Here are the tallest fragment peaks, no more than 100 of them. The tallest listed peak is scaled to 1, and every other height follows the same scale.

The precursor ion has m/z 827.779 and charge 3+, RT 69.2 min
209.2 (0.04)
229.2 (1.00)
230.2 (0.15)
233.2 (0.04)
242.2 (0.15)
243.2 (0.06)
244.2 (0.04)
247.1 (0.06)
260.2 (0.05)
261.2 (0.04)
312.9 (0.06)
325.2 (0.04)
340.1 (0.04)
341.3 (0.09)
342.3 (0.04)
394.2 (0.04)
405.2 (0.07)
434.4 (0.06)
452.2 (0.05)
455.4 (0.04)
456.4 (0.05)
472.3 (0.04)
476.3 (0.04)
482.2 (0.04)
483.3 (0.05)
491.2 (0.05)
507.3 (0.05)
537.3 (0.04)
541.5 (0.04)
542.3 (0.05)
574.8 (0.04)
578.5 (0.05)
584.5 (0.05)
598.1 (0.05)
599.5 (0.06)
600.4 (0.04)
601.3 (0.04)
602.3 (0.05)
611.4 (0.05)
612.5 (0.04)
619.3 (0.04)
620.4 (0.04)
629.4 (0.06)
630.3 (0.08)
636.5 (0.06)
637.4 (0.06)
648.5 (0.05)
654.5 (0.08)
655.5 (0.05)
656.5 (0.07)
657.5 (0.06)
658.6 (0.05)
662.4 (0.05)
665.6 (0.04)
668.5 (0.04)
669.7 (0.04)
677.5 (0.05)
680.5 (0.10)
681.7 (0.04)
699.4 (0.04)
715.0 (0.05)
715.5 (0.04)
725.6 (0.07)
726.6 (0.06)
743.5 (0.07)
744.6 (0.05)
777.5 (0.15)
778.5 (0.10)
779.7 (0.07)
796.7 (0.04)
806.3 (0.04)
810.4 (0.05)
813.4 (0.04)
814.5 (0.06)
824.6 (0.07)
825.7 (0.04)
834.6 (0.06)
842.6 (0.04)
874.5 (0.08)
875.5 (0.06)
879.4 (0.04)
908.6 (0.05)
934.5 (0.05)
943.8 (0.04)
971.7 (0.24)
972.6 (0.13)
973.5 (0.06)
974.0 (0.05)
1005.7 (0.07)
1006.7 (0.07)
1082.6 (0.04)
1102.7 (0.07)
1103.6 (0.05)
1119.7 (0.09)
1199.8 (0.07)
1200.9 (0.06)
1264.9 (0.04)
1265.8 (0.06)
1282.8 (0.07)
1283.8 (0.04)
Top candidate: GALVNSSPSPVTATPPPPPLGSVEPL (0.99)
Modified residues: none; Theoretical neutral mass: 2480.3163 Da; Backbone bonds with an ion: 11 of 25; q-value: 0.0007; Species: Arabidopsis thaliana; Precursor neutral mass: 2480.315 Da; Termini: one end was not made by the enzyme
Fragment matches:
  229.2 y2
  908.6 y9
  1005.7 y10
  1102.7 y11
  1199.8 y12
  242.2 b3
  341.3 b4
  455.4 b5
  542.3 b6
  629.4 b7
  813.4 b9
  1282.8 b14
  777.5 y16-H2O(2+)
  1103.6 y11 13C
  1200.9 y12 13C
  1283.8 b14 13C

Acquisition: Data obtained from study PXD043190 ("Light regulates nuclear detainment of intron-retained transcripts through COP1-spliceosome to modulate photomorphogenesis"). The origin of the sample is Arabidopsis thaliana. The sample: genotype: DCS4 overexpression (Flag tag); treatment: immunoprecipitation bait DCS4 (Flag tag). Peptides were generated by digestion with trypsin. Mass spectrometer: Orbitrap Fusion. Fragmentation method: HCD. MS2 resolution: low (0.5 m/z tolerance).